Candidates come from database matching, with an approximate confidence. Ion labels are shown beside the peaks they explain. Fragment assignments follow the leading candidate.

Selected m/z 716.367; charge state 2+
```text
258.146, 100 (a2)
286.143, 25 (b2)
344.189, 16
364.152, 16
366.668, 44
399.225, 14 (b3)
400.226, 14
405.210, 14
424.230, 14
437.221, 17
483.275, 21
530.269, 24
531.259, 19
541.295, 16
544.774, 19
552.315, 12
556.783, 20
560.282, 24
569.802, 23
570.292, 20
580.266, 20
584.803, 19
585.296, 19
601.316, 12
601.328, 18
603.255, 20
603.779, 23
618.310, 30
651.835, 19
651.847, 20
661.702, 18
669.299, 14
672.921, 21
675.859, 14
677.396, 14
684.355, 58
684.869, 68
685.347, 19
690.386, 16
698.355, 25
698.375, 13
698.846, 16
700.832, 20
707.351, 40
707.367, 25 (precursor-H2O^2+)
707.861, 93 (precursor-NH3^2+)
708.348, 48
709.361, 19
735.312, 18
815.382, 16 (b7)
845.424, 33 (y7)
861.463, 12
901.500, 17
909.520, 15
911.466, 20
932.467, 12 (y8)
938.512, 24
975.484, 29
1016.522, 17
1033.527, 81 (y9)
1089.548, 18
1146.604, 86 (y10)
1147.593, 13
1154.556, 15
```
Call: (+57.02)-DILTSNNIEVEK
Assignment confidence: very low
Other candidates: none
Neutral mass: 1430.719 Da

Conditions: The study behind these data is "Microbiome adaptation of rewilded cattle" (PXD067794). The sample is from Bos taurus. Sample conditions: material: feces; setting: rewilded free-ranging herd, forest and coastal foraging; extract: microbial cell protein, in-gel tryptic digest. Proteolysis: trypsin. These spectra were measured on timsTOF Pro.